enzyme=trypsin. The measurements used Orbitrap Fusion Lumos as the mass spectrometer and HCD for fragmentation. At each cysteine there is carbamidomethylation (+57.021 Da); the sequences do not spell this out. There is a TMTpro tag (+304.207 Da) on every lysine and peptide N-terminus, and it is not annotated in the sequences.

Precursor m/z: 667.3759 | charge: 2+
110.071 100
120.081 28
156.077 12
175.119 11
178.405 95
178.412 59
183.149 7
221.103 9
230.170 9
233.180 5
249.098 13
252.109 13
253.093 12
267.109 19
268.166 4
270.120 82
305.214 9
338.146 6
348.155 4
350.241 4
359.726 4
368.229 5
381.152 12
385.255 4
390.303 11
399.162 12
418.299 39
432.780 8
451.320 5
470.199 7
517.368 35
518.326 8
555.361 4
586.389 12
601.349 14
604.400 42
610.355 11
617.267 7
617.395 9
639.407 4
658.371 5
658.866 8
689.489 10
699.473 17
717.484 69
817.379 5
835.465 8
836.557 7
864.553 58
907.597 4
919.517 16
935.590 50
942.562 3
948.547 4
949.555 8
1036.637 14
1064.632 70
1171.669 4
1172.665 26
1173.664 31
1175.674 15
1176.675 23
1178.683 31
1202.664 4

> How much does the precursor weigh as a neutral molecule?
1332.737 Da, found by subtracting 1.00728 from the m/z and multiplying the difference by 2.

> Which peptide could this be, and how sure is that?
IVSLFAEHN
How sure: 99%
Runners-up: none close

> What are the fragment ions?
imm H	110.071
y(2)	270.120
b(7)	1064.632
b(4)	717.484
b(5)	864.553
b(6)	935.590
b(3)	604.400
b(1)	418.299
b(2)	517.368
imm F	120.081
int(EH)	267.109
b(4)-H2O	699.473
a(7)	1036.637
b(8)(2+)	601.349
int(EH-H2O)	249.098
y(2)-H2O	252.109
y(2)-NH3	253.093
y(3)	399.162
b(3)-H2O	586.389
y(3)-H2O	381.152
a(1)	390.303
a(4)	689.489
cleaved tag	305.214
p-NH3(2+)	658.866
a(5)	836.557
y(5)	617.267
y(4)	470.199
int(AEH)	338.146
p-H2O(2+)	658.371
y(7)	817.379
a(6)	907.597
int(FAE)	348.155